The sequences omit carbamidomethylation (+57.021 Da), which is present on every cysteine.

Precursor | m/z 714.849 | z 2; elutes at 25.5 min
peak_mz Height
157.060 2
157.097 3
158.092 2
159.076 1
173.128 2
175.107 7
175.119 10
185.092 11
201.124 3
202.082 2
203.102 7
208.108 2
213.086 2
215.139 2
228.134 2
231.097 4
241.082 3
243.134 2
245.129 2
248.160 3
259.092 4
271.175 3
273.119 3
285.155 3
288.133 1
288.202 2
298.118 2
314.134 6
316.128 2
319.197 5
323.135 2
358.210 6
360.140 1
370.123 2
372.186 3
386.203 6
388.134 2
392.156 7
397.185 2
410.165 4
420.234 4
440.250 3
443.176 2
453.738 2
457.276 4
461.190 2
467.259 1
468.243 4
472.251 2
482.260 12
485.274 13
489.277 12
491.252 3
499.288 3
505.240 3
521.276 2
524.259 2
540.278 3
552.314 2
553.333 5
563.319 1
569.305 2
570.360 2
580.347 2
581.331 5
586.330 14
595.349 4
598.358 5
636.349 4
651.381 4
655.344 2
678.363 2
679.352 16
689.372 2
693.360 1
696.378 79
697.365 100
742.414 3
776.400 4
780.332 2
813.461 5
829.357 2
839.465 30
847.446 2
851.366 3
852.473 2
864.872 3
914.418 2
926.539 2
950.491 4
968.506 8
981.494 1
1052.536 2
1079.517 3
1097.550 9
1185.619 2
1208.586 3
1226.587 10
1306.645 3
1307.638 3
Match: TTEEEPFLYATK
Confidence: almost certain
Not ruled out: none close
Formula: C65H97N13O23; Monoisotopic mass: 1427.6820 Da; Matched intensity: 25%; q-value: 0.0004
Interpreted peaks: 175.107 is a2+, 185.092 is b2-H2O+, 203.102 is b2+, 248.160 is y2+, 314.134 is b3-H2O+, 319.197 is y3+, 358.210 is PFL internal, 360.140 is TEE internal, 370.123 is EEE-H2O internal, 388.134 is EEE internal, 420.234 is y7++, 443.176 is b4-H2O+, 461.190 is b4+, 482.260 is y4+, 521.276 is PFLY internal, 540.278 is y9-H2O++, 595.349 is y5+, 693.360 is PFLYAT internal, 742.414 is y6+, 839.465 is y7+, 950.491 is y8-H2O+, 968.506 is y8+, 1097.550 is y9+, 1208.586 is y10-H2O+, 1226.587 is y10+

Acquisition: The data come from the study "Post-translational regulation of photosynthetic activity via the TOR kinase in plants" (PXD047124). Taxon: Nicotiana benthamiana. Conditions of this sample: material: leaf; treatment: AZD-8055 (TOR inhibitor); dose: 10 µM. The enzyme used for digestion was trypsin. MS/MS on Q Exactive, fragmentation by HCD.